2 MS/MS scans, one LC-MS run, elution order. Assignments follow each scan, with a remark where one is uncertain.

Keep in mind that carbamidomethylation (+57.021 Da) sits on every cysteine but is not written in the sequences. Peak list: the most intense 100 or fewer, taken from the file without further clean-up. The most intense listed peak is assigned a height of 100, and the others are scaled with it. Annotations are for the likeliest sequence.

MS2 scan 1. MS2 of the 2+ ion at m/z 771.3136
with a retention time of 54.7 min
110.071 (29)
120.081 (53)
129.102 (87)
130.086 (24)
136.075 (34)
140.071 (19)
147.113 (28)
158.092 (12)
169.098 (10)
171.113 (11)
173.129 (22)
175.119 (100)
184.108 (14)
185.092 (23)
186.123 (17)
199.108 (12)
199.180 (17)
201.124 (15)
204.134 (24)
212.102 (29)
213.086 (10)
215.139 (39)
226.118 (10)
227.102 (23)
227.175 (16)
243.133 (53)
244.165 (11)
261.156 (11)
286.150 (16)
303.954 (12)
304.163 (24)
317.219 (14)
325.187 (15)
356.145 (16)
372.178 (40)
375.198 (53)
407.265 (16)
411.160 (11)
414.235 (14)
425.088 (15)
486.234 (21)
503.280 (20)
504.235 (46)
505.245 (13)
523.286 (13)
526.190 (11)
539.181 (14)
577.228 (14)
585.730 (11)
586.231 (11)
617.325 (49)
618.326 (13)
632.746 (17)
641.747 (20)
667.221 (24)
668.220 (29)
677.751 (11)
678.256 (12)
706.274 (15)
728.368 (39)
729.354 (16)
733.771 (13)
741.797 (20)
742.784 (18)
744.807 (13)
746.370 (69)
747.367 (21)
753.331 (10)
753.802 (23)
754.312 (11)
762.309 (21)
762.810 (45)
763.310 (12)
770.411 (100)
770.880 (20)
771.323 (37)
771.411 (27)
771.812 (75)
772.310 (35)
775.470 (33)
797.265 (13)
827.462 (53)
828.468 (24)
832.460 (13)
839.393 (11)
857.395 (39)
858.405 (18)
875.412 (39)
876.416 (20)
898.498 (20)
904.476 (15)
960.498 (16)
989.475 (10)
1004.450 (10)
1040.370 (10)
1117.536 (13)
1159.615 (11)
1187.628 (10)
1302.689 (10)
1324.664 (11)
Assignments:
y1	175.12
y2	304.16
y3	375.20
y4	504.24
y5	617.33
y6	746.37
y7	875.41
y8	1004.45
y9	1117.54
b3	425.09
b5	667.22
y1-NH3	158.09
y2-H2O	286.15
y4-H2O	486.23
y7-H2O	857.40
precursor-H2O²⁺	762.31
internal ELE	372.18
y5 iso1	618.33
y6 iso1	747.37
y7-H2O iso1	858.41
y7 iso1	876.42
Candidates: {"IEELEEEIEAER plus an iron(III) ion in place of three protons (+52.911 Da), site not determined": 0.45, "IEELEEELEAER with an iron(III) ion in place of three protons (+52.911 Da); the site is not settled": 0.45}
Mass alone cannot separate the I and L versions.

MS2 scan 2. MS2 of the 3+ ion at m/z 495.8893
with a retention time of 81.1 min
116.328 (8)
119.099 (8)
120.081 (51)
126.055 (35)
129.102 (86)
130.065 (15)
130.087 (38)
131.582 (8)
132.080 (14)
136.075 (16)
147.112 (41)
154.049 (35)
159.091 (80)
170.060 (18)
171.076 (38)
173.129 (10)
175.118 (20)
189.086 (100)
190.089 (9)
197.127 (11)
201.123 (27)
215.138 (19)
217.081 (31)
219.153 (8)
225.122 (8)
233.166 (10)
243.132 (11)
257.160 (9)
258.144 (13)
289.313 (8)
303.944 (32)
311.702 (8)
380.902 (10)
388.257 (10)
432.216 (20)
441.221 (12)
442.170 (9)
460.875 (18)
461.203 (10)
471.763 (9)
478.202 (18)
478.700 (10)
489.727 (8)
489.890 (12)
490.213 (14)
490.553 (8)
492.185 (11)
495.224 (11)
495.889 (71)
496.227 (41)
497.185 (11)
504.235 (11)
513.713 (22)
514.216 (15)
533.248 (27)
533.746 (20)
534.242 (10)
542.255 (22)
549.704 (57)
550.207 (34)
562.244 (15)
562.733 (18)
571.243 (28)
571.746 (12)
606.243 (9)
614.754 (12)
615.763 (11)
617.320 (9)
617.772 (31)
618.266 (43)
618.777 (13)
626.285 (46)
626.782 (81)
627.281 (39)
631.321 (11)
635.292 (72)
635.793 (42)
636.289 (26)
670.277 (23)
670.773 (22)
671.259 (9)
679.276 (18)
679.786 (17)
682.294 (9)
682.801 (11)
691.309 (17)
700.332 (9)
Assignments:
y1	147.11
y3	388.26
y7²⁺	441.22
y9²⁺	542.26
y10²⁺	635.29
b2	217.08
y1-H2O	129.10
y1-NH3	130.09
y2-H2O	257.16
y2-NH3	258.14
y7-H2O²⁺	432.22
y8-H2O²⁺	489.73
y9-H2O²⁺	533.25
y10-H2O²⁺	626.29
y10-NH3²⁺	626.78
y11-NH3²⁺	691.31
a2	189.09
precursor-H2O³⁺	489.89
precursor-NH3³⁺	490.21
precursor³⁺	495.89
immonium W	159.09
a2 iso1	190.09
precursor³⁺ iso1	496.23
y9-H2O²⁺ iso1	533.75
y10-NH3²⁺ iso1	627.28
y10²⁺ iso1	635.79
y10²⁺ iso2	636.29
Candidates: {"SEWSDLLNDLQK and a potassium ion in place of a proton (+37.956 Da), position not fixed by the fragments": 0.30}

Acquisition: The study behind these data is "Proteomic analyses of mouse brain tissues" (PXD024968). The sample was prepared from Mus musculus. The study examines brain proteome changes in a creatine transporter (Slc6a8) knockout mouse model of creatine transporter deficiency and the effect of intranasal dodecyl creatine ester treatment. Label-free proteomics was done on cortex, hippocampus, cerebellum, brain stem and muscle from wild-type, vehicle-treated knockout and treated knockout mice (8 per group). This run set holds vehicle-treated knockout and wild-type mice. Protein digestion was performed with trypsin. Fragmentation was carried out by HCD, with Q Exactive HF as the instrument.